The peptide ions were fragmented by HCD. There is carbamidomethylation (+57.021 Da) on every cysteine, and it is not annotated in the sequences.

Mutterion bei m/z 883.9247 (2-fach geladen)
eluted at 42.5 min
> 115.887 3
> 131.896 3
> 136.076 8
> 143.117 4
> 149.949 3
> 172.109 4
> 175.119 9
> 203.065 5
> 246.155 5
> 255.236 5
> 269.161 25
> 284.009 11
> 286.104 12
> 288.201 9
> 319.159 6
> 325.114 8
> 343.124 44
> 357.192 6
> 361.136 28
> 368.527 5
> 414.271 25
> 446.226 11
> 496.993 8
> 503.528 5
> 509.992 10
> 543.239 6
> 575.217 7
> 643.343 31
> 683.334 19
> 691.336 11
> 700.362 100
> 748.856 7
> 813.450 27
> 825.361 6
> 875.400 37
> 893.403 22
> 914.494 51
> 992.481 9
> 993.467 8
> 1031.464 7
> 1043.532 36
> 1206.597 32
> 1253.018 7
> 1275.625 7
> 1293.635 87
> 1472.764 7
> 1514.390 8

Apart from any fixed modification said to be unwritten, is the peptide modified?
The answer is yes: deamidation on N1.

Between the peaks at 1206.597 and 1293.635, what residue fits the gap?
Peak-to-peak difference 87.038; matches serine (S), residue mass 87.032.

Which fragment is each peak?
136.08,Y immonium
175.12,y1
203.07,b2
286.10,b3-H2O
288.20,y2
343.12,b4-H2O
361.14,b4
543.24,b6-H2O
643.34,y5
683.33,y6-NH3
700.36,y6
813.45,y7
875.40,precursor-NH3^2
914.49,y8
1043.53,y9
1206.60,y10
1275.63,y11-H2O
1293.64,y11

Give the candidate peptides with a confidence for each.
N[Deamidated]STGISYETLGPEELR
Conf.: very high

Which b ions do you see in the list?
b2 and b4.

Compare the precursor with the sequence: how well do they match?
The error is -1.2 ppm relative to the theoretical m/z of 883.9258.

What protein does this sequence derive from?
Ataxin-7-like protein 3 (ATXN7L3, Q14CW9), residues 187 to 202.

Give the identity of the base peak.
The ion y6 accounts for m/z 700.362: the last 6 residues (GPEELR), charge 1+.